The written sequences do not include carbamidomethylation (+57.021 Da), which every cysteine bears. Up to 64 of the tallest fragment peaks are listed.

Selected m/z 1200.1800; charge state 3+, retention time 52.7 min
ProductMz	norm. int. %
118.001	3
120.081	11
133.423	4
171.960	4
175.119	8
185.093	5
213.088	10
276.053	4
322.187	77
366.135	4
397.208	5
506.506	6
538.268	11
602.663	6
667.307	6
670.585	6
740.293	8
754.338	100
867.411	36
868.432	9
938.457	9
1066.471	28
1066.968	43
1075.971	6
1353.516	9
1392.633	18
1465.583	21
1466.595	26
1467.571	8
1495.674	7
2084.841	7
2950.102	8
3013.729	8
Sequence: (+42.01)-ICKDDFDNDNIPDIDDVCPENNAISETDFR, 0.90
Monoisotopic mass: 3597.5148 Da
Mass error: +0.9 ppm
Species: Homo sapiens
Measured neutral mass: 3597.518 Da
Order not fixed by the main ion series: I1-C18, P19-N22, T27-D28
Marked peaks:
  120.08 immonium F
  175.12 y1
  185.09 int(PD-CO)
  213.09 int(PD)
  322.19 y2
  538.27 y4
  667.31 y5
  754.34 y6
  867.41 y7
  938.46 y8
  1392.63 y12
  1466.60 b25++

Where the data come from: The sample was sourced from Homo sapiens. Precursor fragmentation: HCD.